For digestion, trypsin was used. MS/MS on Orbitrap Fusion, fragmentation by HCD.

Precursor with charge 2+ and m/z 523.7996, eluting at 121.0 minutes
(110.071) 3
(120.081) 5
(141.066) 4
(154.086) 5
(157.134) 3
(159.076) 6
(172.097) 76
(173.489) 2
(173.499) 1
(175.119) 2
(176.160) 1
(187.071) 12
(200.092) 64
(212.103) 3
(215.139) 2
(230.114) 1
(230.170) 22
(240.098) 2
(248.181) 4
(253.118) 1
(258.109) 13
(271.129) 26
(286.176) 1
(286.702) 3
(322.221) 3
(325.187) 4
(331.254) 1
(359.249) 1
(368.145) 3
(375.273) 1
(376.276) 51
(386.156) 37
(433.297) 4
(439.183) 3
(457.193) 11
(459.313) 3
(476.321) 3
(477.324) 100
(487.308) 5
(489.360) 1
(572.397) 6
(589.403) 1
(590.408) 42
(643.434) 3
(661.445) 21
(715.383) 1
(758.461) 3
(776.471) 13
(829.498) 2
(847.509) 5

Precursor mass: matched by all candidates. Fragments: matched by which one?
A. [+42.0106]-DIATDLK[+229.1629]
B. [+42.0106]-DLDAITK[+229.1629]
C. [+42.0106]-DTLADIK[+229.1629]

Option: B; peptide: [+42.0106]-DLDAITK[+229.1629].

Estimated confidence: near certain
Identified fragments:
mz,ion
477.324,y2
376.276,y1
590.408,y3
386.156,b3
271.129,b2
230.170,intact tag
661.445,y4
776.471,y5
187.071,int(DA)
457.193,b4
572.397,y3-H2O
159.076,int(DA-CO)
459.313,y2-H2O
643.434,y4-H2O
368.145,b3-H2O
758.461,y5-H2O
322.221,y4-H2O²⁺
439.183,b4-H2O
215.139,int(IT)
359.249,y1-NH3
286.176,int(AIT)
253.118,b2-H2O